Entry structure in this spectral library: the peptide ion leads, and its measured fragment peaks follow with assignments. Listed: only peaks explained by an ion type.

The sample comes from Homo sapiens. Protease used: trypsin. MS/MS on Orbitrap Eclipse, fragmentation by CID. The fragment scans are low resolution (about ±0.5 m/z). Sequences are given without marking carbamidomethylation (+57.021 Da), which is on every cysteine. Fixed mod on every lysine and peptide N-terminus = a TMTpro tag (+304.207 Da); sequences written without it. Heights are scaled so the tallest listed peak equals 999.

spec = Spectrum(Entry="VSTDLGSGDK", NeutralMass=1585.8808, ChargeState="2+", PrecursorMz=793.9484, MZ=np.array([404.28, 451.32, 452.28, 623.41, 707.43, 708.42, 710.39, 767.44, 784.99, 820.51, 880.54, 881.57, 1136.63, 1137.63, 1183.64]), relInt=np.array([326, 839, 171, 160, 959, 181, 141, 444, 251, 249, 999, 271, 839, 202, 647]), ion=["b1", "y1", "y1 13C", "y3", "b4", "b4 13C", "y4", "y5", "prec-H2O^2+", "b5", "y6", "y6 13C", "b9", "b9 13C", "y9"])
ID confidence: very strong, 99%